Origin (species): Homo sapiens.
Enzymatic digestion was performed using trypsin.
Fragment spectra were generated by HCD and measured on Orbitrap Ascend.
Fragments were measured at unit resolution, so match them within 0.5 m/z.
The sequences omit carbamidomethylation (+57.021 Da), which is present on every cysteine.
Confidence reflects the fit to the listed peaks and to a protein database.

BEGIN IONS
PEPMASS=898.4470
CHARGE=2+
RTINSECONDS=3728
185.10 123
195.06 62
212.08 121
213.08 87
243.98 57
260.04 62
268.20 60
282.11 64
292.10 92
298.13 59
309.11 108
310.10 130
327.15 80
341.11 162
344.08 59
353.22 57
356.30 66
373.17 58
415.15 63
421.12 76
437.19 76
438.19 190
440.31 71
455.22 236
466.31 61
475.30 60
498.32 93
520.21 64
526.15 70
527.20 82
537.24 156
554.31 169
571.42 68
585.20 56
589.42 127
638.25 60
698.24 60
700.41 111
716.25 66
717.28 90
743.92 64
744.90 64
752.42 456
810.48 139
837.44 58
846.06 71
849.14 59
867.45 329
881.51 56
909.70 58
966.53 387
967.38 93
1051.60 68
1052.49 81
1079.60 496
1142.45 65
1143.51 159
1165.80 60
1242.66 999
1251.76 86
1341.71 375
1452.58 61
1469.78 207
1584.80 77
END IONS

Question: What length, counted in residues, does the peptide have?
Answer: 15 residues in total.

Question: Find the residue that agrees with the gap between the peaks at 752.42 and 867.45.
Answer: For a gap of 115.03, the match is aspartate (D), with residue mass 115.03.

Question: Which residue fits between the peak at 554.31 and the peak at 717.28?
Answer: The separation is 162.97, consistent with tyrosine (Y) at residue mass 163.06.

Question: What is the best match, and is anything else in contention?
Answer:
1. NPDQVYLVDYGLAYR[Label:13C(6)15N(4)] - firm, 99%

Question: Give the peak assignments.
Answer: y1 185.10 | y5 589.42 | y6 752.42 | y7 867.45 | y8 966.53 | y9 1079.60 | y10 1242.66 | y11 1341.71 | y12 1469.78 | y13 1584.80 | b2 212.08 | b3 327.15 | b4 455.22 | b5 554.31 | b6 717.28 | y5-H2O 571.42 | b2-NH3 195.06 | b3-H2O 309.11 | b3-NH3 310.10 | b4-H2O 437.19 | b4-NH3 438.19 | b5-NH3 537.24 | b6-NH3 700.41 | y8 isotope 967.38

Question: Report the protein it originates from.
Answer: Serine/threonine-protein kinase VRK1 (VRK1, Q99986), residues 189 to 203.

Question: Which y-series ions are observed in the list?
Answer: y1, y5, y6, y7, y8, y9, y10, y11, y12 and y13.

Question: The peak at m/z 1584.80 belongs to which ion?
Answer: At m/z 1584.80 the ion is y13, which denotes the last 13 residues (DQVYLVDYGLAYR), charge 1+.

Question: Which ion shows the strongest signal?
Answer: The peak at m/z 1242.66 is y10: the last 10 residues (YLVDYGLAYR), charge 1+.